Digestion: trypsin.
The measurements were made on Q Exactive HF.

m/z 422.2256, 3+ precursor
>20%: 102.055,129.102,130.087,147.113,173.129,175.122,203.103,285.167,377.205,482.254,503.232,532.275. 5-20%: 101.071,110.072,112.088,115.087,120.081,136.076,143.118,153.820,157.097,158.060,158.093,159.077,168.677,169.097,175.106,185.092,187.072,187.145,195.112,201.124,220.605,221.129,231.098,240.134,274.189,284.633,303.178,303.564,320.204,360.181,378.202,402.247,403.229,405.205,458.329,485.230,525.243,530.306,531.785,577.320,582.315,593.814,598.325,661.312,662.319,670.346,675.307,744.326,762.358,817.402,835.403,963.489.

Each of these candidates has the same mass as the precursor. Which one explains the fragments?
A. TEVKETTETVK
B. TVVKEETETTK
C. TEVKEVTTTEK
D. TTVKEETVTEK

It's D: TTVKEETVTEK. Matching the b and y ions to the spectrum gives 4 for A, 4 for B, 4 for C and 9 for D.

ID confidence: 0.99
Labelled peaks:
- y1, 147.11
- y3, 377.21
- y5, 577.32
- y7, 835.40
- y8, 963.49
- y8²⁺, 482.25
- y9²⁺, 531.79
- y10²⁺, 582.32
- b2, 203.10
- y1-H2O, 129.10
- y1-NH3, 130.09
- y3-NH3, 360.18
- y7-H2O, 817.40
- b2-H2O, 185.09
- b6-H2O, 670.35
- a2, 175.11
- imm. E, 102.06